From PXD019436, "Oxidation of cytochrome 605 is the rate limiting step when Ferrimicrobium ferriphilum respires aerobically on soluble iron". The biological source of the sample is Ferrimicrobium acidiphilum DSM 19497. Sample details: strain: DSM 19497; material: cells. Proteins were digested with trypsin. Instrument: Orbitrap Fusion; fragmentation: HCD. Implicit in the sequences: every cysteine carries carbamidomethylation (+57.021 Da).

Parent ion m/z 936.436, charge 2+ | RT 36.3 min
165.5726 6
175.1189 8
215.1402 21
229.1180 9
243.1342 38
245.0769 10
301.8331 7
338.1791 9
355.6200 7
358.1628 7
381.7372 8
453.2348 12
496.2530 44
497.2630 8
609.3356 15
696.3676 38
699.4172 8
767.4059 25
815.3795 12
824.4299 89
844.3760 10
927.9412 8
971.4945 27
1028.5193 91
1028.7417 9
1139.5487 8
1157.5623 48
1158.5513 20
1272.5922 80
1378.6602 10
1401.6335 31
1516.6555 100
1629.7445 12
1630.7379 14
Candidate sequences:
1) ELIDEDEGFGASISAYR (prob. 0.99)
Formula: C81H122N20O31
Monoisotopic mass: 1870.8585 Da
Intensity explained: 88%
Cleavages seen: 14 of 16
Protein match: Aerobic cobaltochelatase subunit CobN (cobN, A0A0D8FQX3)
Species: Ferrimicrobium acidiphilum
Measured neutral mass: 1870.857 Da
Ions assigned:
175.1189: y1
215.1402: a2
229.1180: int. ID
243.1342: b2
245.0769: int. DE
338.1791: y2
358.1628: int. IDE
453.2348: b4-H2O
496.2530: y4
609.3356: y5
696.3676: y6
767.4059: y7
815.3795: y15 2+
824.4299: y8
971.4945: y9
1028.5193: y10
1139.5487: y11-H2O
1157.5623: y11
1272.5922: y12
1401.6335: y13
1516.6555: y14
1629.7445: y15
1630.7379: y15 iso1